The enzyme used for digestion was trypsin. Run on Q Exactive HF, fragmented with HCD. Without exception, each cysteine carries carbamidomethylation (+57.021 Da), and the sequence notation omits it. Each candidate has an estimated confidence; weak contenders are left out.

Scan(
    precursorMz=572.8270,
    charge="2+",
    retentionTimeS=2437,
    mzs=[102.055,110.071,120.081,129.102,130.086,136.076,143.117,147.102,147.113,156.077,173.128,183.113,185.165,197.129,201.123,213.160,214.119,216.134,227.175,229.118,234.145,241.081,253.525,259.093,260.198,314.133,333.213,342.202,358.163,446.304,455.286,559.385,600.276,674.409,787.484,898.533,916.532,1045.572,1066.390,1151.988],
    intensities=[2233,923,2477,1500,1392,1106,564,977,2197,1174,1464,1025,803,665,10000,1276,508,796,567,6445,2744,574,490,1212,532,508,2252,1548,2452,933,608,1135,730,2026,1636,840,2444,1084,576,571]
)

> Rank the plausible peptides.
* VEELDILVSK | firm, 99%

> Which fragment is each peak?
  102.055 immonium E
  129.102 y1-H2O
  130.086 y1-NH3
  147.113 y1
  185.165 int. LV-CO
  201.123 a2
  213.160 int. LV
  216.134 y2-H2O
  227.175 int. IL
  229.118 b2
  234.145 y2
  241.081 int. EE-H2O
  259.093 int. EE
  333.213 y3
  342.202 int. LDI
  358.163 b3
  446.304 y4
  455.286 int. LDIL
  559.385 y5
  674.409 y6
  787.484 y7
  898.533 y8-H2O
  916.532 y8
  1045.572 y9

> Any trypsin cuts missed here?
Missed sites: 0.